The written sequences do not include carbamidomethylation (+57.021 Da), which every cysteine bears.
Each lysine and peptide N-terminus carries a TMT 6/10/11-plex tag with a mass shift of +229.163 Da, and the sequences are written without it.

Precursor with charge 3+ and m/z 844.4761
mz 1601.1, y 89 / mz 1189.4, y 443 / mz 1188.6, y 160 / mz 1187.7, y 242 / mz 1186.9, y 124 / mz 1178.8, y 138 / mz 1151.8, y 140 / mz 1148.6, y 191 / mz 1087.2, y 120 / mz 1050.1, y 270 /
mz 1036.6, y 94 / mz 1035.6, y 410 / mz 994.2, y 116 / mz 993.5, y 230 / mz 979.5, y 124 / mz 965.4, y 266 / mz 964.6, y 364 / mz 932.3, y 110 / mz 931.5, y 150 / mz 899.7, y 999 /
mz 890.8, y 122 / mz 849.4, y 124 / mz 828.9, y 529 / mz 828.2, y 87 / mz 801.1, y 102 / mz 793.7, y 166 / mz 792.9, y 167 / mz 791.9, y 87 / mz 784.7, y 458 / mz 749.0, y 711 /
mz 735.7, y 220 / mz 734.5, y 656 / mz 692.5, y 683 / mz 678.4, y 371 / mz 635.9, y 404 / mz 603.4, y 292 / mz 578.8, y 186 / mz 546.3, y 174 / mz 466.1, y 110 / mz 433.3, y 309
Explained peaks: 433.3 is y(2); 603.4 is y(4); 734.5 is y(5); 849.4 is y(6); 964.6 is y(7); 1035.6 is y(8); 1148.6 is y(9); 801.1 is y(14)^2; 979.5 is y(15)^2; 1087.2 is y(17)^2; 931.5 is b(4); 578.8 is b(6)^2; 635.9 is b(8)^2; 692.5 is b(9)^2; 749.0 is b(10)^2; 784.7 is b(11)^2; 899.7 is b(13)^2; 993.5 is b(15)^2; 1050.1 is b(16)^2; 791.9 is y(14)-H2O^2; 546.3 is y(3) or a(3); 735.7 is y(5) iso1; 932.3 is b(4) iso1; 1036.6 is y(8) iso1
Peptide: ESQKPQGGILADDMGLGK
Confidence in the match: 99%
Modifications: only the fixed ones
Formula: C101[13C]12H190N25[15N]3O34S
Theoretical neutral mass: 2530.4034 Da
Matched intensity: 70%
Bond coverage: 13 of 17
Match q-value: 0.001
Neutral mass: 2530.406 Da
Order not fixed by the main ion series: S2-Q3, P5-Q6, G17-K18

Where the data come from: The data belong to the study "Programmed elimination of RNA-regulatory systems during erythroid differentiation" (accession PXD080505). Organisms in this study: Homo sapiens and Mus musculus. The study asks how the CTLH (GID) ubiquitin ligase complex, directed by YPEL5, eliminates RNA-regulatory proteins during late erythropoiesis. These runs are the 12 basic reversed-phase fractions of one TMT-multiplexed proteomics experiment on sorted blood reticulocytes, apparently comparing mice deficient in UBE2H or MAEA (CTLH pathway components) with controls. Sample details: material: sorted blood reticulocytes; method: TMT multiplexed, SPS-MS3 with FAIMS; fraction: BPRP fraction 05. The digest was prepared with trypsin. Fragmentation mode: CID. MS2 resolution: low (0.5 m/z tolerance).